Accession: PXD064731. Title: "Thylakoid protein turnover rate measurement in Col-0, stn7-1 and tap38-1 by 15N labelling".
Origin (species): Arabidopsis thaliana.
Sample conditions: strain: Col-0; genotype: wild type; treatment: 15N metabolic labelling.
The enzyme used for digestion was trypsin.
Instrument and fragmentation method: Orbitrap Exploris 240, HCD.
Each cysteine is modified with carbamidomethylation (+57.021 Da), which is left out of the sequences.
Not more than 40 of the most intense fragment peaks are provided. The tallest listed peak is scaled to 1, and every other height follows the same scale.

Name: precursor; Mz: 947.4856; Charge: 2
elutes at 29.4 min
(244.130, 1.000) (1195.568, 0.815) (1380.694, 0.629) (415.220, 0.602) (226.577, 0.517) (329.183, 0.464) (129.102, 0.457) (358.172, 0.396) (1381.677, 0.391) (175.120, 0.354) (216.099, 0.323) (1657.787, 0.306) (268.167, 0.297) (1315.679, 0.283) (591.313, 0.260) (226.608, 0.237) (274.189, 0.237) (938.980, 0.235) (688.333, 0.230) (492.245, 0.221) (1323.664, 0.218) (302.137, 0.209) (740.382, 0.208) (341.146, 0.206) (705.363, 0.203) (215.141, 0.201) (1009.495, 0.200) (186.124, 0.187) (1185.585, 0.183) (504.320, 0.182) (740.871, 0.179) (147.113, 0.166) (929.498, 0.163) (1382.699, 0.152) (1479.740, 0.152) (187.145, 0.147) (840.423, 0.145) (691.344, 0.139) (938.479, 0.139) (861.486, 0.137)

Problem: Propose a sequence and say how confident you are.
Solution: {"ITAEVGKGESENLYEVR": "99%"}

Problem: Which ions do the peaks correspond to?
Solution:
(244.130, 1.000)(?) (1195.568, 0.815)(y10) (1380.694, 0.629)(y12) (415.220, 0.602)(b4) (226.577, 0.517)(?) (329.183, 0.464)(?) (129.102, 0.457)(?) (358.172, 0.396)(?) (1381.677, 0.391)(?) (175.120, 0.354)(y1) (216.099, 0.323)(?) (1657.787, 0.306)(?) (268.167, 0.297)(b3-H2O) (1315.679, 0.283)(?) (591.313, 0.260)(?) (226.608, 0.237)(?) (274.189, 0.237)(y2) (938.980, 0.235)(prec-NH3^2+) (688.333, 0.230)(?) (492.245, 0.221)(?) (1323.664, 0.218)(y11) (302.137, 0.209)(internal-TAE) (740.382, 0.208)(y13^2+) (341.146, 0.206)(?) (705.363, 0.203)(?) (215.141, 0.201)(b2) (1009.495, 0.200)(y8) (186.124, 0.187)(?) (1185.585, 0.183)(?) (504.320, 0.182)(?) (740.871, 0.179)(?) (147.113, 0.166)(?) (929.498, 0.163)(?) (1382.699, 0.152)(?) (1479.740, 0.152)(y13) (187.145, 0.147)(a2) (840.423, 0.145)(y15^2+) (691.344, 0.139)(?) (938.479, 0.139)(prec-H2O^2+) (861.486, 0.137)(?)

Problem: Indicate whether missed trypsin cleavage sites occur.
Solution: n = 1; after K7.

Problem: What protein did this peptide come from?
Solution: Uncharacterized protein At5g38660/MBB18_21 (At5g38660/MBB18_21, Q8GXZ8), residues 256 to 272 (other genes whose proteins hold it: 3).